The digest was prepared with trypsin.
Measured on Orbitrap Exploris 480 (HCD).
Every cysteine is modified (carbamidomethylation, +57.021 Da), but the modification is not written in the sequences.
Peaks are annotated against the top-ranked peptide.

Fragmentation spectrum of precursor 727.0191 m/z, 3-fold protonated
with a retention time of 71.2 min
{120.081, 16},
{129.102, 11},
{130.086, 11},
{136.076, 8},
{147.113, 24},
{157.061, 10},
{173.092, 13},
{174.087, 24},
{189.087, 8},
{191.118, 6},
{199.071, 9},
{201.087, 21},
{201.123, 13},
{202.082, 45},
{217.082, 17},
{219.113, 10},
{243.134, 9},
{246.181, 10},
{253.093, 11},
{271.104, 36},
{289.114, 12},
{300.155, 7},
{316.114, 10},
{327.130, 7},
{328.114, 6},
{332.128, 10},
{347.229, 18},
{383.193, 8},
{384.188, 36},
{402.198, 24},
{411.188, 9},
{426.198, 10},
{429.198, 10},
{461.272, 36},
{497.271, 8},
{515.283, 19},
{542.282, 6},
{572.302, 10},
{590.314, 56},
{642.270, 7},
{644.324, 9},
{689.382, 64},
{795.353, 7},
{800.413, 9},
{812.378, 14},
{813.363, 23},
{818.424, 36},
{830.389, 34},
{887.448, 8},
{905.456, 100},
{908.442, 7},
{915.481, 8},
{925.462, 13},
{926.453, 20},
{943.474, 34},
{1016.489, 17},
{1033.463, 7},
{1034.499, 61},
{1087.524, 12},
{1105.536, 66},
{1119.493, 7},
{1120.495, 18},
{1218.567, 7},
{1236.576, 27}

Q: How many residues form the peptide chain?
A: Peptide length = 20 residues.

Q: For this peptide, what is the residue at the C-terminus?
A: The residue is lysine (K).

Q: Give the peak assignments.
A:
ion	m/z
y1	147.113
y2	246.181
y3	347.229
y4	461.272
y5	590.314
y6	689.382
y7	818.424
y8	905.456
y9	1034.499
y10	1105.536
y11	1236.576
b2	202.082
b3	289.114
b4	402.198
b5	515.283
b6	644.324
b8	830.389
b9	943.474
y1-H2O	129.102
y1-NH3	130.086
y5-H2O	572.302
y7-H2O	800.413
y8-H2O	887.448
y9-H2O	1016.489
y10-H2O	1087.524
y11-H2O	1218.567
b3-H2O	271.104
b4-H2O	384.188
b5-H2O	497.271
b8-H2O	812.378
b8-NH3	813.363
b9-H2O	925.462
b9-NH3	926.453
a2	174.087
a9	915.481
internal-AE-CO	173.092
internal-ES-CO	189.087
internal-ES-H2O	199.071
internal-AE	201.087
internal-SL	201.123
internal-ES	217.082
internal-IE	243.134
internal-EGL	300.155
internal-EEG	316.114
internal-MAE	332.128
internal-IEEG	429.198

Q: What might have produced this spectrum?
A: NSSLIEEGLMAESEVENTVK (98%)